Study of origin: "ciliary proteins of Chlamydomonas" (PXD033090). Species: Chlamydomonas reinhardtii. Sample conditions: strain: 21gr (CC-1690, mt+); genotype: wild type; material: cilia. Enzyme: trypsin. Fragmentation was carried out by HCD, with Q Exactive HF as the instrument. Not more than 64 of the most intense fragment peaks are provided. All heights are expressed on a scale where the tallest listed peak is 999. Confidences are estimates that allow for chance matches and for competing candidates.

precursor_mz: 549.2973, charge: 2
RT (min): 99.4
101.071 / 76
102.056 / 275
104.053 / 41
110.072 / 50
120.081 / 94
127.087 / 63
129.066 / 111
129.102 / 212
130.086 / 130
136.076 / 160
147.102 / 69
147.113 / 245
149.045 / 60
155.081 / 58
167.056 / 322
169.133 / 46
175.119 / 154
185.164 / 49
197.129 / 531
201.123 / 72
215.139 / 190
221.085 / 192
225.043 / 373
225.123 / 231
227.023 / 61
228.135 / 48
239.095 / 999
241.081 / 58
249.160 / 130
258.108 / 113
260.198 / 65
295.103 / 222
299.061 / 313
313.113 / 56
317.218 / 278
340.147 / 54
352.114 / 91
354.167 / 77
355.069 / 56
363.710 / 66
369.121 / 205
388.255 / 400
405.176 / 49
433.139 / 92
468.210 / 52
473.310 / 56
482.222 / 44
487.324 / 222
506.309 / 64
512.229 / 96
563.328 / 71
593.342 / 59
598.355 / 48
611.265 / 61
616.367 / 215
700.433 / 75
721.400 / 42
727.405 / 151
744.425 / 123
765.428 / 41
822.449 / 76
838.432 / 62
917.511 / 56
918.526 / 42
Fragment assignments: y1 (147.11), y2 (260.20), y3 (317.22), y4 (388.26), y5 (487.32), y6 (616.37), y7 (744.43), b2 (225.12), b3 (354.17), b4 (482.22), b5 (611.27), y1-18 (129.10), y1-17 (130.09), y6-18 (598.36), y7-17 (727.41), y7-18^2 (363.71), a2 (197.13), int VAG (228.14), imm. Q (101.07), imm. E (102.06)
Leading candidate: (pyro)-QLEQEVAGLK
Probability: 0.99
Modifications: cyclisation to pyroglutamate on the N-terminus | Calculated mass: 1096.5764 Da | Precursor mass error: +3.3 ppm | Bonds covered: 8 of 9